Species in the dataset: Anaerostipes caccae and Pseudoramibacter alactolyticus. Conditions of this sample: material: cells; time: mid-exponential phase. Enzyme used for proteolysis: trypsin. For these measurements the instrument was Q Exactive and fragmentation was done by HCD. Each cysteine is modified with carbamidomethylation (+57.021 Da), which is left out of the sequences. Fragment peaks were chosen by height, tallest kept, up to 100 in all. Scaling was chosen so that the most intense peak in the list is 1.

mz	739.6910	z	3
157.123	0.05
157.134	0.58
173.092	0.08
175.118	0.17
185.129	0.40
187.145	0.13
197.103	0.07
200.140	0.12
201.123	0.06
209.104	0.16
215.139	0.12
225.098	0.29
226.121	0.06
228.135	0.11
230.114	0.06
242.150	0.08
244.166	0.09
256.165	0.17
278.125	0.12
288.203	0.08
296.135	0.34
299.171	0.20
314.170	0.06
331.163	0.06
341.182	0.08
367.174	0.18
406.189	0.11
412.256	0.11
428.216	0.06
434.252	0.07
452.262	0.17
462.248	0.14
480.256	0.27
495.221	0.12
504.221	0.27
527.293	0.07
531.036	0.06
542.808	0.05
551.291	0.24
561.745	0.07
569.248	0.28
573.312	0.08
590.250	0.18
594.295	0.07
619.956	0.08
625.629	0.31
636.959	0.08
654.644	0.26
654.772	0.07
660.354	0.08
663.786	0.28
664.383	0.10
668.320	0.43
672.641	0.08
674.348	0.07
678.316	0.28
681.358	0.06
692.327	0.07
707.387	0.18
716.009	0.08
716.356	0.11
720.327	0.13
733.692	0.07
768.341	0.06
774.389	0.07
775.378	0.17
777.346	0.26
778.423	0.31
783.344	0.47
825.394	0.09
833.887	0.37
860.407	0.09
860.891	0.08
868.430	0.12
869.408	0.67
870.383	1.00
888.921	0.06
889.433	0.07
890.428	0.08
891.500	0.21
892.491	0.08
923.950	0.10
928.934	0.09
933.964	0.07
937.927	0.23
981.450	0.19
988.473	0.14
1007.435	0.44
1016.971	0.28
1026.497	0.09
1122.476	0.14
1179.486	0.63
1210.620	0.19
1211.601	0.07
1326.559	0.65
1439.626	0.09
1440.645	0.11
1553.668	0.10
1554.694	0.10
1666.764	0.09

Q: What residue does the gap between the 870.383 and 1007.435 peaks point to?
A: The spacing comes out at 137.052. That corresponds to histidine (H), residue mass 137.059.

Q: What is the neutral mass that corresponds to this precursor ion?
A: 2216.051 Da, i.e. (m/z − 1.00728) × 3.

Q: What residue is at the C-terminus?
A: Arginine (R).

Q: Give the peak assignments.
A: a2 (157.13) | y1 (175.12) | b2 (185.13) | internal SH-CO (197.10) | internal LN-CO (200.14) | internal HA (209.10) | internal SH (225.10) | internal LN (228.14) | b3 (256.17) | internal ASH-H2O (278.13) | internal ASH (296.14) | internal ALN (299.17) | internal ASHA (367.17) | y3 (406.19) | internal ALNI (412.26) | a5 (452.26) | b5-H2O (462.25) | b5 (480.26) | y8-H2O++ (495.22) | y8++ (504.22) | b6 (551.29) | y9++ (561.75) | y4 (569.25) | y10++ (590.25) | y11-H2O++ (654.77) | y11++ (663.79) | b7 (664.38) | y5 (668.32) | b13++ (674.35) | y18+++ (678.32) | y19+++ (716.01) | y12++ (720.33) | precursor-H2O+++ (733.69) | y13-H2O++ (768.34) | b15++ (775.38) | y13++ (777.35) | b8 (778.42) | y6 (783.34) | y14++ (833.89) | y15-H2O++ (860.41) | y15-NH3++ (860.89) | y15++ (869.41) | y7 (870.38) | b9 (891.50) | y16-H2O++ (928.93) | y16++ (937.93) | y17++ (981.45) | y8 (1007.44) | y18++ (1016.97) | y9 (1122.48) | y10 (1179.49) | b12 (1210.62) | y11 (1326.56) | y12 (1439.63) | y13 (1553.67) | y14 (1666.76)

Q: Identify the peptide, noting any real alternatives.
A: AIASHALNIFGDHSDVYACR (secure, 99%)